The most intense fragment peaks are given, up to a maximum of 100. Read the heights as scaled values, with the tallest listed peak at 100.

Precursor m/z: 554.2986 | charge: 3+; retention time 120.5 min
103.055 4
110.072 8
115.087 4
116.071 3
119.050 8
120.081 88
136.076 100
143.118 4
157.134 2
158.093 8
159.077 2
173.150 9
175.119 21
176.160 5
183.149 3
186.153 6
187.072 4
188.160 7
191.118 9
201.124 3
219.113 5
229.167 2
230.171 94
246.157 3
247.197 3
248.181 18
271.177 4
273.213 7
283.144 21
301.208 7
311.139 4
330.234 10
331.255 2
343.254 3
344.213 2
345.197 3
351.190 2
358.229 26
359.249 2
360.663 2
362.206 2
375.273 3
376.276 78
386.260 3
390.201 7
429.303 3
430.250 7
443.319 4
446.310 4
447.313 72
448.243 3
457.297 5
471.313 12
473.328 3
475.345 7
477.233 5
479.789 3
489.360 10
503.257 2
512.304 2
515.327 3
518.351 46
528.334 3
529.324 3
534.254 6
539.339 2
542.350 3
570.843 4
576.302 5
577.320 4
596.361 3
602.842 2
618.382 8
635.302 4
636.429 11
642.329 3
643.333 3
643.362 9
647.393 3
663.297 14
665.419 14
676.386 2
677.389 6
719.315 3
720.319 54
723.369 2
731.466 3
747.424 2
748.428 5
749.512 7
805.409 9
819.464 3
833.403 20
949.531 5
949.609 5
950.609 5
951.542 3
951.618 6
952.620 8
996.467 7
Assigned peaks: 376.276 is y1; 447.313 is y2; 518.351 is y3; 665.419 is y4; 390.201 is b1; 477.233 is b2; 534.254 is b3; 663.297 is b4; 720.319 is b5; 833.403 is b6; 996.467 is b7; 359.249 is y1-NH3; 429.303 is y2-H2O; 362.206 is a1; 635.302 is a4; 805.409 is a6; 159.077 is GE-CO internal; 187.072 is GE internal; 191.118 is FA-CO internal; 219.113 is FA internal; 283.144 is YF-CO internal; 311.139 is YF internal; 120.081 is F immonium; 136.076 is Y immonium; 230.171 is tag ion
Peptide call: (tmt)-C(cam)SGEGIYFAAK(tmt) (confident)
Mods: a TMT 6/10/11-plex tag on the N-terminus, carbamidomethylation on C1 and a TMT 6/10/11-plex tag on K11 | Molecular formula: C69[13C]8H119N15[15N]2O21S | Theoretical neutral mass: 1659.8696 Da | Precursor mass error: +2.6 ppm | Matched intensity: 63% | Bonds covered: 10 of 10 | Protein match: Geranylgeranyl diphosphate reductase, chloroplastic (EMIHUDRAFT_432259, R1C779)

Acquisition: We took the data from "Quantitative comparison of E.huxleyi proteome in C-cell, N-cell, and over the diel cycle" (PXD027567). The sample derives from Emiliania huxleyi. Proteins were subjected to digestion with trypsin. Instrument used: Q Exactive HF. Fragmentation used: HCD.